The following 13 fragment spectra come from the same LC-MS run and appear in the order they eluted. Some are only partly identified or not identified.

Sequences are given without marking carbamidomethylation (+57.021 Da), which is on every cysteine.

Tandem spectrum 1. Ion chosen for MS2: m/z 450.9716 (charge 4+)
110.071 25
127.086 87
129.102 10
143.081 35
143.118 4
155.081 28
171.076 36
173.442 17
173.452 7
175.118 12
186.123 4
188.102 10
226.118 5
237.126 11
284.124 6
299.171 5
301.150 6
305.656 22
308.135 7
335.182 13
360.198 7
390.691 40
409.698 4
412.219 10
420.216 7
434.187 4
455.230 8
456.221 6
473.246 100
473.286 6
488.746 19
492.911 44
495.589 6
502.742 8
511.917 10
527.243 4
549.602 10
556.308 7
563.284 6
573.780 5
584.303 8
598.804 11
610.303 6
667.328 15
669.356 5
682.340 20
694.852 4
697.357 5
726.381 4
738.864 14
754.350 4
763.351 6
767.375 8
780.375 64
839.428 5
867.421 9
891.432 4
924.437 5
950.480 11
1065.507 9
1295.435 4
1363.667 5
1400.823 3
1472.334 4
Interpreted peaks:
immonium H: 110.071
a2: 127.086
internal P[Oxidation]G-CO: 143.081
b2: 155.081
internal P[Oxidation]G: 171.076
y1: 175.118
internal GK: 186.123
y4²⁺: 237.126
internal P[Oxidation]GP[Oxidation]: 284.124
internal P[Oxidation]GK: 299.171
internal GKD: 301.150
y5²⁺: 305.656
internal P[Oxidation]GH: 308.135
y3: 360.198
y7²⁺: 390.691
internal P[Oxidation]P[Oxidation]GK: 412.219
y13³⁺: 455.230
y4-NH3: 456.221
y4: 473.246
y14³⁺: 492.911
b11-NH3²⁺: 502.742
y15³⁺: 511.917
internal P[Oxidation]P[Oxidation]GKD: 527.243
y16³⁺: 549.602
internal P[Oxidation]GKDGL: 584.303
y5: 610.303
y6: 667.328
y13²⁺: 682.340
y14²⁺: 738.864
y7-NH3: 763.351
y15²⁺: 767.375
y7: 780.375
y9: 950.480
y10: 1065.507
y13: 1363.667
Best candidate: GPP[Oxidation]GP[Oxidation]P[Oxidation]GKDGLP[Oxidation]GHP[Oxidation]GQR (more likely than not)

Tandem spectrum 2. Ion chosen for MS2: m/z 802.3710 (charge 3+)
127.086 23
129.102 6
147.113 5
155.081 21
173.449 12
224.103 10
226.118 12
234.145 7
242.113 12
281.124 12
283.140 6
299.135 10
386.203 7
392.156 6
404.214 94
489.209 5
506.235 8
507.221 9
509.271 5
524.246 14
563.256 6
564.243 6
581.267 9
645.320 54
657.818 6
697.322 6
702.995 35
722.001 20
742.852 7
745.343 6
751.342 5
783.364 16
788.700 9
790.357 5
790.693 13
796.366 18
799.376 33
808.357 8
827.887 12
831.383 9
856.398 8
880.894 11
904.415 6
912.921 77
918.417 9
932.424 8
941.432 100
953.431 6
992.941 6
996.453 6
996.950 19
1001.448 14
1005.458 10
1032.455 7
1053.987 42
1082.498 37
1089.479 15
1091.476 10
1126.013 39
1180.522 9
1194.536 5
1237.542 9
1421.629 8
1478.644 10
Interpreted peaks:
a2: 127.086
y1-H2O: 129.102
y1: 147.113
b2: 155.081
b3-H2O: 224.103
internal PQ: 226.118
y2: 234.145
b3: 242.113
b4-H2O: 281.124
internal GPQ: 283.140
b4: 299.135
y4-H2O: 386.203
y4: 404.214
b6-H2O: 506.235
b6-NH3: 507.221
internal P[Oxidation]P[Oxidation]GPK: 509.271
b6: 524.246
b7-H2O: 563.256
b7-NH3: 564.243
b7: 581.267
y7: 645.320
y14²⁺: 657.818
y24³⁺: 722.001
y16²⁺: 742.852
b9: 751.342
y26³⁺: 783.364
prec-H2O³⁺: 796.366
y17²⁺: 799.376
b10: 808.357
y18²⁺: 827.887
y9: 831.383
y19²⁺: 856.398
b20²⁺: 880.894
y20-NH3²⁺: 904.415
y20²⁺: 912.921
y10: 918.417
y21-H2O²⁺: 932.424
y21²⁺: 941.432
b23-NH3²⁺: 992.941
y22-H2O²⁺: 996.453
y22-NH3²⁺: 996.950
b23²⁺: 1001.448
y22²⁺: 1005.458
y11: 1032.455
y23²⁺: 1053.987
y24²⁺: 1082.498
y12: 1089.479
b13: 1091.476
y25²⁺: 1126.013
Best candidate: GPSGPQGP[Oxidation]GGP[Oxidation]P[Oxidation]GPKGNSGEP[Oxidation]GAP[Oxidation]GSK (more likely than not)

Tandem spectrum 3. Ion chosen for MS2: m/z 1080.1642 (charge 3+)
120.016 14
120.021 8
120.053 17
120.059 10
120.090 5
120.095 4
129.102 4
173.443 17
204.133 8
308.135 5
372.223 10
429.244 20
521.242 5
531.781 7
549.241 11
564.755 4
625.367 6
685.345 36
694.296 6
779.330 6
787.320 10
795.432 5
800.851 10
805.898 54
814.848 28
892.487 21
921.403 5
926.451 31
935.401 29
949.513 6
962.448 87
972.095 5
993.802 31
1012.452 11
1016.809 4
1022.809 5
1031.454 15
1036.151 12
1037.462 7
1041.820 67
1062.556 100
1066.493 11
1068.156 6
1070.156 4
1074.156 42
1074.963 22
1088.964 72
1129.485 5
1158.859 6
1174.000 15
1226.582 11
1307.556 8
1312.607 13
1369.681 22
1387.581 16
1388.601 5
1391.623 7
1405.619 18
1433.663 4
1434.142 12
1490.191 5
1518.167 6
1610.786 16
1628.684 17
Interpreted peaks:
y1-H2O: 129.102
y2: 204.133
internal P[Oxidation]GH: 308.135
y4: 372.223
y5: 429.244
y12²⁺: 531.781
internal P[Oxidation]GAP[Oxidation]GH: 549.241
y7: 625.367
y15²⁺: 685.345
b15²⁺: 694.296
b17²⁺: 779.330
b9: 787.320
y9: 795.432
y18²⁺: 805.898
b18²⁺: 814.848
y10: 892.487
y21²⁺: 926.451
b21²⁺: 935.401
y11: 949.513
y33³⁺: 993.802
y34³⁺: 1022.809
y35³⁺: 1041.820
y12: 1062.556
prec-H2O³⁺: 1074.156
b24²⁺: 1088.964
b12: 1129.485
b26²⁺: 1174.000
y27²⁺: 1226.582
b29²⁺: 1307.556
y29²⁺: 1312.607
y15: 1369.681
b15: 1387.581
b31²⁺: 1405.619
y32²⁺: 1433.663
b32²⁺: 1434.142
y33²⁺: 1490.191
b34²⁺: 1518.167
y18: 1610.786
b18: 1628.684
Best candidate: DGSP[Oxidation]GGKGDRGENGSP[Oxidation]GAP[Oxidation]GAP[Oxidation]GHP[Oxidation]GPP[Oxidation]GPVGPAGK (about even)

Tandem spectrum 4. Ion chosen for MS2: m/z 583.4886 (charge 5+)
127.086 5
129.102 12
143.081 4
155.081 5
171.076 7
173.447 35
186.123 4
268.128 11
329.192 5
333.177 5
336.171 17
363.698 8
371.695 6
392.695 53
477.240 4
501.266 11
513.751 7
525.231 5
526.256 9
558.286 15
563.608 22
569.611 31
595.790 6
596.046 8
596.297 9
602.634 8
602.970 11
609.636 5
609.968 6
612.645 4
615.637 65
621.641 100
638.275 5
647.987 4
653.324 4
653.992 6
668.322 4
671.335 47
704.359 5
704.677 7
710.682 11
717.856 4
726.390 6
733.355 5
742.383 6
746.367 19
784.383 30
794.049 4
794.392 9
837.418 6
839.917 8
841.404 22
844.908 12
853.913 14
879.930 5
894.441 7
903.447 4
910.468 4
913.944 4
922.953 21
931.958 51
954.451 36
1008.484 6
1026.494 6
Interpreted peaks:
internal GP-CO: 127.086
y1-H2O: 129.102
internal P[Oxidation]G-CO: 143.081
internal GP: 155.081
internal P[Oxidation]G: 171.076
internal GK: 186.123
internal GPP[Oxidation]: 268.128
y3: 333.177
y7²⁺: 336.171
y8²⁺: 392.695
y5: 501.266
b11²⁺: 513.751
internal P[Oxidation]GPAGE: 525.231
b6: 526.256
y6: 558.286
b18³⁺: 569.611
y13-NH3²⁺: 595.790
b19³⁺: 602.634
b19³⁺ iso1: 602.970
b20³⁺: 621.641
y7-H2O: 653.324
b21³⁺: 653.992
y7: 671.335
b15²⁺: 704.359
b23³⁺: 710.682
y8: 784.383
y9: 841.404
b18-H2O²⁺: 844.908
b18²⁺: 853.913
b19-H2O²⁺: 894.441
b19²⁺: 903.447
b20-H2O²⁺: 922.953
b20²⁺: 931.958
y10: 954.451
b11-H2O: 1008.484
b11: 1026.494
Best candidate: EGGKGPRGETGPAGRP[Oxidation]GEVGPP[Oxidation]GP[Oxidation]P[Oxidation]GPAGEK (less likely)

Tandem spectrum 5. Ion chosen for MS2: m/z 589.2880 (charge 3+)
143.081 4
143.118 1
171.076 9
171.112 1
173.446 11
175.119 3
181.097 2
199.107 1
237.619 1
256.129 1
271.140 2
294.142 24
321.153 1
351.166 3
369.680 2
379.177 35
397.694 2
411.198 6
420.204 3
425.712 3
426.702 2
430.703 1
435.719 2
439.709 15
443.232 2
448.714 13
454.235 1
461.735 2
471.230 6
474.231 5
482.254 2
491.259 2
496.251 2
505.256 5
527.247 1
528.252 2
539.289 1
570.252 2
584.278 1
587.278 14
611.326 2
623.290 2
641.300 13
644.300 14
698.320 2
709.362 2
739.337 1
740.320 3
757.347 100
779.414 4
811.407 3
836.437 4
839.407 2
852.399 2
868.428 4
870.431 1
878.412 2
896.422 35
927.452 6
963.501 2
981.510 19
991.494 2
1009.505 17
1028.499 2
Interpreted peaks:
internal P[Oxidation]G-CO: 143.081
internal GL-CO: 143.118
internal P[Oxidation]G: 171.076
internal GL: 171.112
y1: 175.119
y3²⁺: 181.097
internal PT: 199.107
y4²⁺: 237.619
internal GPT: 256.129
y5²⁺: 294.142
b7²⁺: 321.153
b8²⁺: 369.680
y7²⁺: 379.177
b9-H2O²⁺: 411.198
b9²⁺: 420.204
y8²⁺: 435.719
b10-H2O²⁺: 439.709
a5: 443.232
b10²⁺: 448.714
b5: 471.230
y4: 474.231
b11-H2O²⁺: 496.251
b11²⁺: 505.256
y5-NH3: 570.252
b6: 584.278
y5: 587.278
b7-H2O: 623.290
b7: 641.300
y6: 644.300
y7-H2O: 739.337
y7-NH3: 740.320
y7: 757.347
a9: 811.407
b9: 839.407
a10: 868.428
y8: 870.431
b10-H2O: 878.412
b10: 896.422
y9: 927.452
a11: 981.510
b11-H2O: 991.494
b11: 1009.505
y10: 1028.499
Best candidate: GARGEP[Oxidation]GPTGLP[Oxidation]GP[Oxidation]P[Oxidation]GER (more likely than not)

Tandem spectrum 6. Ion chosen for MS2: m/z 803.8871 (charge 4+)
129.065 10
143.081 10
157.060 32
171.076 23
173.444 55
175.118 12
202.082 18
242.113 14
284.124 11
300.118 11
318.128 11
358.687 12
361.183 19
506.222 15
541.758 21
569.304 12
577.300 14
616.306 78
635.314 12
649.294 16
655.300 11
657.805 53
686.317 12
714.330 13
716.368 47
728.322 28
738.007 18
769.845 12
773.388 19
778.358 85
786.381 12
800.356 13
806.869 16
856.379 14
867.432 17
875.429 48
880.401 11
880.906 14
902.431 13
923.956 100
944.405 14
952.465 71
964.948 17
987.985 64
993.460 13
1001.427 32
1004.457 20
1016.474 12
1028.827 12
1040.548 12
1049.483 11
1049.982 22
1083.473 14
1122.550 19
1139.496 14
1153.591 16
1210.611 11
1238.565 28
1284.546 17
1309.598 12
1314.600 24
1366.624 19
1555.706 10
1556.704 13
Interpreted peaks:
b2: 129.065
internal P[Oxidation]G-CO: 143.081
internal P[Oxidation]G: 171.076
y1: 175.118
internal GGS: 202.082
b3: 242.113
internal GP[Oxidation]P[Oxidation]: 284.124
internal P[Oxidation]GE: 300.118
y3: 361.183
y11²⁺: 577.300
y20³⁺: 616.306
y21³⁺: 635.314
b15²⁺: 655.300
y26³⁺: 786.381
b10: 856.379
y19²⁺: 875.429
b21-H2O²⁺: 880.401
b21-H2O²⁺ iso1: 880.906
y20²⁺: 923.956
y21²⁺: 952.465
y22²⁺: 987.985
y34³⁺: 1028.827
y10: 1040.548
y25²⁺: 1122.550
b13: 1139.496
y11: 1153.591
y12: 1210.611
b14: 1238.565
b15: 1309.598
b16: 1366.624
Best candidate: GAP[Oxidation]GEKGEGGP[Oxidation]P[Oxidation]GVAGPP[Oxidation]GGSGPAGP[Oxidation]P[Oxidation]GPQGVKGER (less likely)

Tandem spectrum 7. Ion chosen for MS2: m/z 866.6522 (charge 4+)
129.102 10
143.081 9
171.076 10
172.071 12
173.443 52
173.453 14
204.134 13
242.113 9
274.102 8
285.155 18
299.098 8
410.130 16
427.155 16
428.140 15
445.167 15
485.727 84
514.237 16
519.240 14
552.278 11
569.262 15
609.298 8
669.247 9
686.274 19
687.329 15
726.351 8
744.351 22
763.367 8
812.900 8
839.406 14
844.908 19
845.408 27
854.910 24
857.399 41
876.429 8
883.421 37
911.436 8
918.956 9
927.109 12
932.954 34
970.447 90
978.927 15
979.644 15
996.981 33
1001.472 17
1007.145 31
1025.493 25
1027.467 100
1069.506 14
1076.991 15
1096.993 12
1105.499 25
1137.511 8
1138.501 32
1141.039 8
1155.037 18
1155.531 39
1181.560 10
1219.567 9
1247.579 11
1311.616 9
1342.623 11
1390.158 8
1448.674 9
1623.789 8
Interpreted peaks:
y1-H2O: 129.102
internal P[Oxidation]G-CO: 143.081
internal P[Oxidation]G: 171.076
b2: 172.071
y2: 204.134
internal P[Oxidation]GA: 242.113
internal SGE: 274.102
internal GVQ: 285.155
b4-NH3: 299.098
b5-H2O: 427.155
b5-NH3: 428.140
b5: 445.167
y10²⁺: 485.727
y11²⁺: 514.237
y5: 519.240
y12-H2O²⁺: 569.262
b8-NH3: 669.247
b8: 686.274
y7: 687.329
y8: 744.351
y18²⁺: 839.406
y9: 857.399
y10: 970.447
b22²⁺: 978.927
y33³⁺: 1007.145
y11: 1027.467
b24²⁺: 1076.991
b25-NH3²⁺: 1096.993
b25²⁺: 1105.499
y12-H2O: 1137.511
y12-NH3: 1138.501
b26²⁺: 1155.037
y12: 1155.531
b28²⁺: 1247.579
y14: 1311.616
Best candidate: GNSGEP[Oxidation]GAP[Oxidation]GSKGDTGAKGEP[Oxidation]GPVGVQGP[Oxidation]P[Oxidation]GPAGEEGK (less likely)

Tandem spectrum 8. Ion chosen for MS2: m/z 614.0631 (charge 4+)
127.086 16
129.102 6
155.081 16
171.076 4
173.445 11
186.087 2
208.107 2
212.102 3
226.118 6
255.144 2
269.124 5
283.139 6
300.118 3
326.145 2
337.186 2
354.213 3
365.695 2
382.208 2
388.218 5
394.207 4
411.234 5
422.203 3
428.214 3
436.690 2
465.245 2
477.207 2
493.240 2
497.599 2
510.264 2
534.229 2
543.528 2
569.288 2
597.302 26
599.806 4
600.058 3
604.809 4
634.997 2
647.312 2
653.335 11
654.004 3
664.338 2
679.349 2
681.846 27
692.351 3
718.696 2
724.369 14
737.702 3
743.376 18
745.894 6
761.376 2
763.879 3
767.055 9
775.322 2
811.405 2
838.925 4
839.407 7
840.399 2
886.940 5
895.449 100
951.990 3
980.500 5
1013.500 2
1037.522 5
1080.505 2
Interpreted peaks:
a2: 127.086
b2: 155.081
internal P[Oxidation]G: 171.076
b3-H2O: 208.107
internal PN: 212.102
b3: 226.118
y2-NH3: 255.144
internal GPN: 269.124
b4: 283.139
internal P[Oxidation]GE: 300.118
internal GPNG: 326.145
internal KGPA: 354.213
internal PNGI: 382.208
internal P[Oxidation]GEK: 428.214
b6-NH3: 477.207
internal P[Oxidation]GPAGP: 493.240
y16³⁺: 497.599
b7-NH3: 534.229
y12²⁺: 569.288
y19³⁺: 597.302
y26⁴⁺: 599.806
y26⁴⁺ iso1: 600.058
y13²⁺: 604.809
y20³⁺: 634.997
b8-NH3: 647.312
y14²⁺: 653.335
y21³⁺: 654.004
b8: 664.338
y15²⁺: 681.846
y23³⁺: 724.369
y24³⁺: 743.376
y16²⁺: 745.894
y25³⁺: 767.055
y18²⁺: 838.925
y19-NH3²⁺: 886.940
y19²⁺: 895.449
y20²⁺: 951.990
y21²⁺: 980.500
y22²⁺: 1037.522
Best candidate: GPAGPNGIP[Oxidation]GEKGPAGERGAP[Oxidation]GPAGPR (more likely than not)

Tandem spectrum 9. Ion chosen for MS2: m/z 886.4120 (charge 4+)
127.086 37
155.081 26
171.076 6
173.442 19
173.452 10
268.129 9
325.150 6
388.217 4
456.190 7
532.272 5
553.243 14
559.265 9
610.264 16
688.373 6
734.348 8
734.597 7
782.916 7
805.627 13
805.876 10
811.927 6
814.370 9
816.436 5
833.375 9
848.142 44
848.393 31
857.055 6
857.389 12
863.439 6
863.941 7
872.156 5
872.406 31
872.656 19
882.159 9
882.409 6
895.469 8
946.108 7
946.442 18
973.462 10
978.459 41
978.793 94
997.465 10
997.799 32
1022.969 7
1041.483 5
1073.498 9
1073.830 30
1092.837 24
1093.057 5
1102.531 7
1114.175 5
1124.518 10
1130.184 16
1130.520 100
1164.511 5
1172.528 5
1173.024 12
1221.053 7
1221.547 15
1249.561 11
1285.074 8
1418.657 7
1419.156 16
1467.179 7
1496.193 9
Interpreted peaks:
a2: 127.086
b2: 155.081
b3: 268.129
b4: 325.150
y4: 388.217
internal P[Oxidation]GPMG: 456.190
y6: 532.272
b6: 553.243
y12²⁺: 559.265
b7: 610.264
y26³⁺: 814.370
y27³⁺: 833.375
y28³⁺: 857.055
y28³⁺ iso1: 857.389
y38⁴⁺: 872.156
prec-NH3⁴⁺: 882.159
prec-NH3⁴⁺ iso1: 882.409
y31³⁺: 946.108
y31³⁺ iso1: 946.442
y10: 973.462
y32³⁺: 978.459
y32³⁺ iso1: 978.793
y33³⁺: 997.465
y33³⁺ iso1: 997.799
y22²⁺: 1022.969
y35³⁺: 1073.498
y35³⁺ iso1: 1073.830
b13: 1102.531
y37³⁺: 1130.184
y25²⁺: 1172.528
y25²⁺ iso1: 1173.024
y26²⁺: 1221.053
y26²⁺ iso1: 1221.547
y27²⁺: 1249.561
y28²⁺: 1285.074
y31²⁺: 1418.657
y31²⁺ iso1: 1419.156
y32²⁺: 1467.179
Best candidate: GPP[Oxidation]GPMGPPGLAGPP[Oxidation]GESGREGAP[Oxidation]GAEGSP[Oxidation]GRDGSP[Oxidation]GAK (less likely)

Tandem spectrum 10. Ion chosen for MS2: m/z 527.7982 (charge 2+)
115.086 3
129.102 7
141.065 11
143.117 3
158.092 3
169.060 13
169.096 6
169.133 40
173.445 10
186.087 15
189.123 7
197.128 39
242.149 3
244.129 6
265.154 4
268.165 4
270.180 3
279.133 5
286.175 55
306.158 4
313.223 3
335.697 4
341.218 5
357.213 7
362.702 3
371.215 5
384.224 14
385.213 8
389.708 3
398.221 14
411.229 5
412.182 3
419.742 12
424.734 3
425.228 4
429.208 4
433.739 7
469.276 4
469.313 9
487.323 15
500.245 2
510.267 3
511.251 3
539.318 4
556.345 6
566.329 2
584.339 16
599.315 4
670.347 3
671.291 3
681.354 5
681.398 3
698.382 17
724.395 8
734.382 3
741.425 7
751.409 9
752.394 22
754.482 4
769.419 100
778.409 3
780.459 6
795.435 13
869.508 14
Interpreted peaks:
a2: 158.092
b2-NH3: 169.060
internal AP: 169.096
internal PV-CO: 169.133
b2: 186.087
y2: 189.123
internal PV: 197.128
internal GLA: 242.149
internal N[Deamidated]K: 244.129
y3-H2O: 268.165
internal VGL: 270.180
y3: 286.175
internal VGLA: 341.218
y4: 357.213
b8²⁺: 385.213
b4-NH3: 412.182
b9-H2O²⁺: 424.734
b9-NH3²⁺: 425.228
b4: 429.208
b9²⁺: 433.739
b5-H2O: 510.267
b5-NH3: 511.251
b7-NH3: 681.354
b7: 698.382
a8: 741.425
b8-H2O: 751.409
b8-NH3: 752.394
y8: 754.482
b8: 769.419
y9: 869.508
Best candidate: ANN[Deamidated]KVGLAPVA (almost certain)
Theoretical neutral mass: 1053.5819 Da; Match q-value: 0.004; Protein's organism: Sus scrofa; Order taken from the database: A1-N2, V5-L7, V10-A11

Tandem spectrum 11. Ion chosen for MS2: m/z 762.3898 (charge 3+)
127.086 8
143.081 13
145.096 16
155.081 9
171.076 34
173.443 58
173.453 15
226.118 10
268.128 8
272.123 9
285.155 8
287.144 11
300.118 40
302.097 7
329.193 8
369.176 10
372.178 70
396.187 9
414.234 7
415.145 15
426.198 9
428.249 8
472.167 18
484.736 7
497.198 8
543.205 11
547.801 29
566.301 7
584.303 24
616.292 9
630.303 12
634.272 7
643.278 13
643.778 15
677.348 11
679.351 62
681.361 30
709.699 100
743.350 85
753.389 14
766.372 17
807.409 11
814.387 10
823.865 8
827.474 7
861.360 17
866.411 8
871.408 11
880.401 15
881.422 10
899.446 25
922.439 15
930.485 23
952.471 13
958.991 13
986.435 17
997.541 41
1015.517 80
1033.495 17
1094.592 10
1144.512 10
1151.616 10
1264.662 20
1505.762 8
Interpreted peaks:
internal GPA: 226.118
internal GPP[Oxidation]: 268.128
b4: 369.176
internal P[Oxidation]GPAG: 396.187
b5: 426.198
internal KEGL: 428.249
y11²⁺: 547.801
y22³⁺: 677.348
y14²⁺: 681.361
y23³⁺: 709.699
y16²⁺: 753.389
y8: 827.474
y20²⁺: 930.485
y21²⁺: 958.991
y10: 997.541
y22²⁺: 1015.517
y11: 1094.592
y12: 1151.616
y13: 1264.662
y16: 1505.762
Best candidate: TGPP[Oxidation]GPSGISGPP[Oxidation]GPP[Oxidation]GPAGKEGLR (about even)

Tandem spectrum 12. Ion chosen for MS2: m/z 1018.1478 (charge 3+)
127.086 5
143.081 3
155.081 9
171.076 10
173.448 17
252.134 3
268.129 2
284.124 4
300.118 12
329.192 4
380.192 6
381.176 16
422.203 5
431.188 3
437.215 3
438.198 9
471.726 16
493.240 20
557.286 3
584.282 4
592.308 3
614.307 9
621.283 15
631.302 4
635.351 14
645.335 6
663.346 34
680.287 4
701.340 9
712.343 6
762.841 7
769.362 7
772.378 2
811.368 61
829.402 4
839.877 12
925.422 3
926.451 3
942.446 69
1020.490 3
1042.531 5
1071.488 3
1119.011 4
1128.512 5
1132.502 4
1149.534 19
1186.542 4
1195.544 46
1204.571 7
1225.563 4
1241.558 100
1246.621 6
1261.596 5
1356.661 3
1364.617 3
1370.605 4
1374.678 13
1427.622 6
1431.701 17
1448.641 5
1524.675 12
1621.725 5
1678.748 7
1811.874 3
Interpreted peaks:
internal PG-CO: 127.086
internal P[Oxidation]G-CO: 143.081
internal PG: 155.081
internal P[Oxidation]G: 171.076
internal PGP: 252.134
internal GPP[Oxidation]: 268.129
internal PGE: 284.124
internal GEP[Oxidation]: 300.118
y3: 329.192
internal PGPQ: 380.192
internal PPGE: 381.176
internal PGPP[Oxidation]G: 422.203
internal PGPQG: 437.215
y10²⁺: 471.726
internal PGPP[Oxidation]GA: 493.240
y5: 557.286
internal PGPQGF: 584.282
b7: 592.308
y6: 614.307
y13²⁺: 621.283
a8: 635.351
b8-H2O: 645.335
b8: 663.346
y7: 701.340
y16²⁺: 762.841
y8: 772.378
y17²⁺: 811.368
y9: 829.402
y18²⁺: 839.877
y10-NH3: 925.422
y10: 942.446
b12: 1042.531
y11: 1071.488
y12: 1128.512
y25-H2O²⁺: 1186.542
y25²⁺: 1195.544
y13: 1241.558
b14: 1246.621
b15-H2O: 1356.661
y29²⁺: 1364.617
y14: 1370.605
b15: 1374.678
y15: 1427.622
b16: 1431.701
y16: 1524.675
y17: 1621.725
y18: 1678.748
b20: 1811.874
Best candidate: GLPGPP[Oxidation]GAPGPQGFQGPPGEP[Oxidation]GEP[Oxidation]GASGPMGPR (about even) or GLP[Oxidation]GPPGAPGPQGFQGPPGEP[Oxidation]GEP[Oxidation]GASGPMGPR (less likely)

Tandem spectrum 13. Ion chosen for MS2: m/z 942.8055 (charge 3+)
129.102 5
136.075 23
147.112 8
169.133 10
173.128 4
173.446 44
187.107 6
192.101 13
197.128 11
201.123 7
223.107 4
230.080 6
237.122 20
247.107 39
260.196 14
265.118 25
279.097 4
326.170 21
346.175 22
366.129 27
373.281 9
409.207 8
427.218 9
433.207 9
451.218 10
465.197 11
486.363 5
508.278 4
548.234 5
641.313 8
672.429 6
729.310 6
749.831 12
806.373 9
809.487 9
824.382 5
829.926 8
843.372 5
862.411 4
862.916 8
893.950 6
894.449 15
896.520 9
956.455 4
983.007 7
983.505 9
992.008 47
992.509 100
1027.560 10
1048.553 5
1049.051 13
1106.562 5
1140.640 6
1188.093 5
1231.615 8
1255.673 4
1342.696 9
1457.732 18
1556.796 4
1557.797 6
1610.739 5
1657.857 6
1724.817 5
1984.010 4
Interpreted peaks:
y1-H2O: 129.102
immonium Y: 136.075
y1: 147.112
internal PV-CO: 169.133
internal TV-CO: 173.128
internal VS: 187.107
internal PV: 197.128
internal TV: 201.123
a2: 237.122
b2-H2O: 247.107
y2: 260.196
b2: 265.118
internal YD: 279.097
internal DIP: 326.170
b3-H2O: 346.175
internal SYD: 366.129
y3: 373.281
internal PVET: 427.218
b4-H2O: 433.207
b4: 451.218
internal VSYD: 465.197
internal PVETVD: 641.313
b6: 729.310
b7-H2O: 824.382
y15²⁺: 829.926
y16²⁺: 894.449
y18-H2O²⁺: 983.505
y18²⁺: 992.509
y19²⁺: 1049.051
y20²⁺: 1106.562
y21²⁺: 1188.093
y22²⁺: 1231.615
y14: 1557.797
y18: 1984.010
Best candidate: YTVSYDIPVETVDSNLM[Oxidation]SHADVIIK isolated at M+1 (almost certain)
Theoretical neutral mass: 2824.3841 Da; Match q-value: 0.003; Protein's organism: Homo sapiens; Order taken from the database: Y1-T2, P8-V9, V12-V22

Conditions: Biological source: Homo sapiens. Human intrahepatic cholangiocyte organoids were grown in hydrogels made from decellularized human liver extracellular matrix or in mouse tumor-derived basement membrane extract. Cells were labelled with heavy SILAC amino acids so that cell-produced proteins could be separated from hydrogel-derived ECM, and cell-free hydrogels served as negative controls. Sample conditions: run type: medium control; material: liver extracellular matrix hydrogel without cells; medium: human liver extracellular matrix hydrogel. Proteolysis: trypsin. Recorded with HCD fragmentation (instrument: Orbitrap Fusion).